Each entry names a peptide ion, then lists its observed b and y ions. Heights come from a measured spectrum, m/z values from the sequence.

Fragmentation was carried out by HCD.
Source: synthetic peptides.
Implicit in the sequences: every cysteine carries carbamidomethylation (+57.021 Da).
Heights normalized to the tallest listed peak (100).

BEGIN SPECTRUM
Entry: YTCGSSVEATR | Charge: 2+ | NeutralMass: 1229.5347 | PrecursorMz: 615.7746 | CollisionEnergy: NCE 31
# m/e,int,annotation
175.119,6.00,y1
265.118,18.01,b2
276.167,5.00,y2
347.204,12.00,y3
425.149,2.00,b3
476.246,21.00,y4
483.719,21.00,y9^2
534.243,7.00,y10^2
575.315,13.00,y5
662.347,30.00,y6
749.379,28.00,y7
806.400,87.99,y8
966.431,100.00,y9
1067.479,15.00,y10
END SPECTRUM

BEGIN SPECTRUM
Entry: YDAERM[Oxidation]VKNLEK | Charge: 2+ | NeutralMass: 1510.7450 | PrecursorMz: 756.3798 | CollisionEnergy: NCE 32
# m/e,int,annotation
147.113,71.29,y1
276.155,68.07,y2
279.098,39.36,b2
389.239,61.72,y3
503.282,61.72,y4
517.295,11.70,y8^2
562.264,53.17,b9^2
617.335,100.00,y10^2
618.806,35.11,b10^2
631.377,20.21,y5
635.278,24.46,b5
674.848,20.21,y11^2
683.327,48.93,b11^2
881.382,44.68,b7
1009.477,41.48,b8
1123.520,15.95,b9
1236.604,23.40,b10
END SPECTRUM

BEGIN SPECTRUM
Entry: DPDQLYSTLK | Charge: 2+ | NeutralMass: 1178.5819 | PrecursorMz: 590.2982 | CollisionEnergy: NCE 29
# m/e,int,annotation
147.113,70.02,y1
213.087,47.00,b2
260.197,37.99,y2
328.114,48.00,b3
361.245,9.00,y3
448.277,52.98,y4
456.173,34.01,b4
532.785,48.00,y9^2
569.257,26.00,b5
611.340,100.00,y5
724.424,83.01,y6
852.483,52.00,y7
920.400,8.00,b8
967.509,81.98,y8
END SPECTRUM

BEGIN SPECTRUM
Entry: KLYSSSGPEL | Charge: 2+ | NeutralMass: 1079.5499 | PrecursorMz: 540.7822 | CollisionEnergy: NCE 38
# m/e,int,annotation
132.102,68.99,y1
242.186,8.00,b2
261.145,3.00,y2
358.197,26.00,y3
405.250,17.00,b3
415.219,6.00,y4
492.282,10.00,b4
502.251,2.00,y5
579.314,8.00,b5
666.346,8.00,b6
723.367,100.00,b7
820.420,3.00,b8
949.463,20.00,b9
END SPECTRUM